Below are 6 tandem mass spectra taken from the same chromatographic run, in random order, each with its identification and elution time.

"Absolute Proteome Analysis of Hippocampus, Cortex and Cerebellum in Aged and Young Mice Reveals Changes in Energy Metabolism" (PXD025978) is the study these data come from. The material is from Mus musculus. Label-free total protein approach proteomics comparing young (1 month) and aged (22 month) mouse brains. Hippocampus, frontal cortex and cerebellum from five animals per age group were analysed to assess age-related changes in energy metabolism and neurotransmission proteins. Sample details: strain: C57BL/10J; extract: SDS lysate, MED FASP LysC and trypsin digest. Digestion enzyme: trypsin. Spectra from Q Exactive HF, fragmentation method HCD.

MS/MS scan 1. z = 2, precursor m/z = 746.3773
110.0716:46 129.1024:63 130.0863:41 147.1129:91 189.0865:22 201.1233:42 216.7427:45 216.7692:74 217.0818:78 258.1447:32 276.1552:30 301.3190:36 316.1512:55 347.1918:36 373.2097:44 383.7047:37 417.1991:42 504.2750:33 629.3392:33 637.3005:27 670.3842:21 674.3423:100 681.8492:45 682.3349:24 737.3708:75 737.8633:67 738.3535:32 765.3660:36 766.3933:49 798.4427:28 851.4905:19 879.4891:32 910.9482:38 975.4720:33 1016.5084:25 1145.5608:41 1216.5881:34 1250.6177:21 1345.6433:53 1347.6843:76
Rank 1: ERTGLLQSMEAEK (0.99)
Annotated peaks: {"147.1129": "y1", "276.1552": "y2", "347.1918": "y3", "681.8492": "y12²⁺", "670.3842": "b6", "798.4427": "b7", "1016.5084": "b9", "1145.5608": "b10", "1216.5881": "b11", "1345.6433": "b12", "129.1024": "y1-H2O", "130.0863": "y1-NH3", "258.1447": "y2-H2O", "737.3708": "p-H2O²⁺", "737.8633": "p-NH3²⁺"}
Probably co-isolated: TDVTPSTTSPPSYDSVTKPEK (3+), giving b2 217.0818, b3 316.1512, y3 373.2097, b4 417.1991, y11 1250.6177
RT: 48.7 min

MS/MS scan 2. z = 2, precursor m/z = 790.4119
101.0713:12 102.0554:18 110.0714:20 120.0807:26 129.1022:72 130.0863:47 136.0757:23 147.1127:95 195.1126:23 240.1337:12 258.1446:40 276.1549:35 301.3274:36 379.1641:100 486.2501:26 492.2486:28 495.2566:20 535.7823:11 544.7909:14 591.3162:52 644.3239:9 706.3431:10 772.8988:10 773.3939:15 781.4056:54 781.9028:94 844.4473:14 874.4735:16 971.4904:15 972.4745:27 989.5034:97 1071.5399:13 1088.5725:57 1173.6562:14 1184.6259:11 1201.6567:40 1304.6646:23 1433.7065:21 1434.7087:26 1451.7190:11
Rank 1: QTFERLVDVICEK (0.99)
Annotated peaks: {"147.1127": "y1", "276.1549": "y2", "379.1641": "y3", "492.2486": "y4", "591.3162": "y5", "706.3431": "y6", "874.4735": "b7", "989.5034": "b8", "495.2566": "b8²⁺", "1088.5725": "b9", "544.7909": "b9²⁺", "1201.6567": "b10", "1304.6646": "b11", "1433.7065": "b12", "129.1022": "y1-H2O", "130.0863": "y1-NH3", "258.1446": "y2-H2O", "971.4904": "b8-H2O", "972.4745": "b8-NH3", "486.2501": "b8-H2O²⁺", "1071.5399": "b9-NH3", "535.7823": "b9-H2O²⁺", "1184.6259": "b10-NH3", "101.0713": "a1", "1173.6562": "a10", "781.4056": "p-H2O²⁺", "781.9028": "p-NH3²⁺", "102.0554": "immonium E", "120.0807": "immonium F", "1434.7087": "b12 13C"}
RT: 86.6 min

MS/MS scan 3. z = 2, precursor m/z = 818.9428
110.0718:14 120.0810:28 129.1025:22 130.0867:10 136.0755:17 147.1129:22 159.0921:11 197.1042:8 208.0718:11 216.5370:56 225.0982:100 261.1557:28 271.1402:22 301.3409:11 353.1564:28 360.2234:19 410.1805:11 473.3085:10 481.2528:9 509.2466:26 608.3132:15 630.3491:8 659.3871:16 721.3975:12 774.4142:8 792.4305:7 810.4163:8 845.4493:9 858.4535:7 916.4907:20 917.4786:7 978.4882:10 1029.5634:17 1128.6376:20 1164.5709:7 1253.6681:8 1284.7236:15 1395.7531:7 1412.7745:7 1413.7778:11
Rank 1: SHQGVVIAADWLVGGK (0.99)
Annotated peaks: {"147.1129": "y1", "261.1557": "y3", "360.2234": "y4", "473.3085": "y5", "659.3871": "y6", "774.4142": "y7", "845.4493": "y8", "916.4907": "y9", "1029.5634": "y10", "1128.6376": "y11", "1284.7236": "y13", "1412.7745": "y14", "225.0982": "b2", "353.1564": "b3", "410.1805": "b4", "509.2466": "b5", "608.3132": "b6", "721.3975": "b7", "792.4305": "b8", "978.4882": "b10", "1164.5709": "b11", "129.1025": "y1-H2O", "130.0867": "y1-NH3", "1395.7531": "y14-NH3", "197.1042": "a2", "481.2528": "a5", "110.0718": "immonium H", "159.0921": "immonium W", "1413.7778": "y14 13C"}
RT: 84.7 min

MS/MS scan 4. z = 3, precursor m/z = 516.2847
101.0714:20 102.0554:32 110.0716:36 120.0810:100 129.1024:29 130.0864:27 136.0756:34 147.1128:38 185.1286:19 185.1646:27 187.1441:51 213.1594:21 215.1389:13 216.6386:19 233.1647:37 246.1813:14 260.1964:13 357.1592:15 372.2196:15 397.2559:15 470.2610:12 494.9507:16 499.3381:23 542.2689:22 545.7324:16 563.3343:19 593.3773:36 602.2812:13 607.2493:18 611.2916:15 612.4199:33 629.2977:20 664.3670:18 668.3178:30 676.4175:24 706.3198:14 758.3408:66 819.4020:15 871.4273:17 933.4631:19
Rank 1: NREAASELLM(ox)RLK (0.99)
Annotated peaks: {"147.1128": "y1", "260.1964": "y2", "563.3343": "y4", "676.4175": "y5", "542.2689": "b5", "629.2977": "b6", "758.3408": "b7", "871.4273": "b8", "129.1024": "y1-H2O", "130.0864": "y1-NH3", "499.3381": "y4-CH4SO", "612.4199": "y5-CH4SO", "611.2916": "b6-H2O", "494.9507": "p-CH4SO³⁺", "102.0554": "immonium E"}
RT: 53.3 min

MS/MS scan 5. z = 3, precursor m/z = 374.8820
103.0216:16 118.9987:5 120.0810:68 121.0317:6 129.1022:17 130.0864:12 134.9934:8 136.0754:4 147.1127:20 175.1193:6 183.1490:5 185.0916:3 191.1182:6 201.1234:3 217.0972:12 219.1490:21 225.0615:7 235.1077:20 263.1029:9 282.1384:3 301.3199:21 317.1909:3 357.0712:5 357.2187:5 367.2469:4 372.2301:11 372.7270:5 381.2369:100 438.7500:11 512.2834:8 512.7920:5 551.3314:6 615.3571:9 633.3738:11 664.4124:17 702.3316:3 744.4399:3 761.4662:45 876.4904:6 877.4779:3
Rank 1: VFDPLRFTK (0.99)
Annotated peaks: {"147.1127": "y1", "551.3314": "y4", "664.4124": "y5", "761.4662": "y6", "381.2369": "y6²⁺", "876.4904": "y7", "438.7500": "y7²⁺", "512.2834": "y8²⁺", "129.1022": "y1-H2O", "130.0864": "y1-NH3", "744.4399": "y6-NH3", "372.2301": "y6-H2O²⁺", "372.7270": "y6-NH3²⁺", "219.1490": "a2", "235.1077": "internal-FD-CO", "263.1029": "internal-FD", "367.2469": "internal-PLR", "615.3571": "internal-PLRFT", "120.0810": "immonium F"}
RT: 71.9 min

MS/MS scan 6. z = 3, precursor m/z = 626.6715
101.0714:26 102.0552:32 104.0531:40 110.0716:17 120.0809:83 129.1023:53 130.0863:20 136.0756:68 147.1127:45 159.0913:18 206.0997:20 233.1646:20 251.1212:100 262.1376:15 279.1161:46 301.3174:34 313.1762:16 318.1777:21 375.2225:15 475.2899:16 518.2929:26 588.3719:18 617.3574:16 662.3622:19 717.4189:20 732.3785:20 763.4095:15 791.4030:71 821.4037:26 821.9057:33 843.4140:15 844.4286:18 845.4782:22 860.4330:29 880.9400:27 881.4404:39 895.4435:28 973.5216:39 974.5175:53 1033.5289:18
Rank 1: LRTYQELEQEINTLK (0.99)
Annotated peaks: {"147.1127": "y1", "475.2899": "y4", "588.3719": "y5", "717.4189": "y6", "845.4782": "y7", "974.5175": "y8", "662.3622": "b5", "791.4030": "b6", "1033.5289": "b8", "129.1023": "y1-H2O", "130.0863": "y1-NH3", "763.4095": "a6", "101.0714": "immonium Q", "102.0552": "immonium E", "136.0756": "immonium Y"}
RT: 79.8 min